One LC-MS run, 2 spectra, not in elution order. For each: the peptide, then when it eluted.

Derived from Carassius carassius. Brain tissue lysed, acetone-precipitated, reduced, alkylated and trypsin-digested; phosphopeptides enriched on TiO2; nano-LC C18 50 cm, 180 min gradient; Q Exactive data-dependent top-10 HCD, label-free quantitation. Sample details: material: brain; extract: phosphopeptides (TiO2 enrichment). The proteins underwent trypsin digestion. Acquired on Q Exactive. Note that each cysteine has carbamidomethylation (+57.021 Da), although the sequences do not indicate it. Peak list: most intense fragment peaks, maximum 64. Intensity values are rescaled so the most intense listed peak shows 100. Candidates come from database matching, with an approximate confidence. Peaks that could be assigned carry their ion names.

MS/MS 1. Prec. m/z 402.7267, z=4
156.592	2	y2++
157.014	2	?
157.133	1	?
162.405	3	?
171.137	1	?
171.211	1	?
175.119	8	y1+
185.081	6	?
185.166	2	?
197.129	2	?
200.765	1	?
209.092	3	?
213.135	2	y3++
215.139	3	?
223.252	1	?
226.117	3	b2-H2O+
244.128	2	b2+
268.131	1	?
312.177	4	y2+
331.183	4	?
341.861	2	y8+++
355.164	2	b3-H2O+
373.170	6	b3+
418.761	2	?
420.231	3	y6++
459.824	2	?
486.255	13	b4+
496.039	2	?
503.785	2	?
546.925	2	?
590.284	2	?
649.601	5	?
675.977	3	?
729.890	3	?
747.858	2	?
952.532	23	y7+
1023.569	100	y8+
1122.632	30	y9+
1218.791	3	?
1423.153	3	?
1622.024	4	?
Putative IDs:
* DKELVALREELHR 99%
RT: 46.6 min

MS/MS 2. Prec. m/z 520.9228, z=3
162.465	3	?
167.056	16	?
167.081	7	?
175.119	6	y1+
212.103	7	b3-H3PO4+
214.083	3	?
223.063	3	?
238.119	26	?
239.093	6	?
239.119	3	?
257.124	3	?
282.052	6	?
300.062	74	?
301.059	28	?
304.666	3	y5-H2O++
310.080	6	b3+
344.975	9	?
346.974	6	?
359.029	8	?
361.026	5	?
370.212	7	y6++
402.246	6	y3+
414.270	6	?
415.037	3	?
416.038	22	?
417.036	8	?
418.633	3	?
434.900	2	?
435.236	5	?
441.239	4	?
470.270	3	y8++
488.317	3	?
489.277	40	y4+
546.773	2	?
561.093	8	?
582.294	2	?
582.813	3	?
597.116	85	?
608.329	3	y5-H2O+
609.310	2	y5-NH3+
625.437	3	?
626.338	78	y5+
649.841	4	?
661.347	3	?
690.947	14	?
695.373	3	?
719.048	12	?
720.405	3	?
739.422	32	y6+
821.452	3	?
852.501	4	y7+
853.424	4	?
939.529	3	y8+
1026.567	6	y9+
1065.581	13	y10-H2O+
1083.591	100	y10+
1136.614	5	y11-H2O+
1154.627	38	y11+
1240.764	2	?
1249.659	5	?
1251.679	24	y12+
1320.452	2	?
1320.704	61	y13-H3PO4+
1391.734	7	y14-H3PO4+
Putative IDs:
* AAS(+79.97)PAGSSILHSLNR 99%
RT: 72.4 min